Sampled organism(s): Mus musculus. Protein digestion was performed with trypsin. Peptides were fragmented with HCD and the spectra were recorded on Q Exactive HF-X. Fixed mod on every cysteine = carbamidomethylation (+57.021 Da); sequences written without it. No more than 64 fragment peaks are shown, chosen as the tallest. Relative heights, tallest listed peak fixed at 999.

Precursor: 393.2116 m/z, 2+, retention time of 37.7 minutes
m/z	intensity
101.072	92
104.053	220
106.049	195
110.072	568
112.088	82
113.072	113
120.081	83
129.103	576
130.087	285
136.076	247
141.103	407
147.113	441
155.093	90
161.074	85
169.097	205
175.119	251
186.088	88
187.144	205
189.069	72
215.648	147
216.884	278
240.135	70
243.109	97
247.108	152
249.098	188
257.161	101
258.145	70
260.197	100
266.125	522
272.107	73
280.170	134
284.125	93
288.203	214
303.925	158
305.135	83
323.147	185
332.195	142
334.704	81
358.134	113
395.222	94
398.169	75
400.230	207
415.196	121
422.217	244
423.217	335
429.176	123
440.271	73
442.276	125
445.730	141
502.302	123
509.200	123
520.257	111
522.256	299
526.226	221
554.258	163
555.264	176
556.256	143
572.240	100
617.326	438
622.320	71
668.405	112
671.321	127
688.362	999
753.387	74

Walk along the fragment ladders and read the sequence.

Taking the precursor at m/z 393.2116 with its charge of 2+, we get a neutral mass of 784.409 Da.

The y series is read from the C-terminus and starts from water plus a proton (19.018):
y1 147.113: +128.095 = K
y2 260.197: +113.084 = L/I
y4 502.302: +242.105 = a gap that may be N + Q (this step gives no order)
y5 617.326: +115.024 = D
y6 688.362: +71.036 = A
Whole peptide (MH+) minus the last y ion: 97.05 = P

b series, N-terminal residue first, counted from a proton (1.007):
b2 169.097: +168.090 = a gap that may be A + P (this step gives no order)
b3 284.125: +115.028 = D
b4 398.169: +114.044 = N
b5 526.226: +128.057 = Q
Whole peptide (MH+, less water) minus the last b ion: 241.18 = a gap that may be K + L/I (this step gives no order)

With a calculated mass of 784.408 Da, PADNQIK is the matched peptide. The mass differences alone cannot distinguish L from I.

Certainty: firm, 99%
Peak labels: 101.072 immonium Q, 129.103 y1-H2O, 130.087 y1-NH3, 141.103 a2, 147.113 y1, 169.097 b2, 260.197 y2, 284.125 b3, 358.134 DNQ internal, 398.169 b4, 429.176 ADNQ internal, 502.302 y4, 509.200 b5-NH3, 526.226 b5, 617.326 y5, 688.362 y6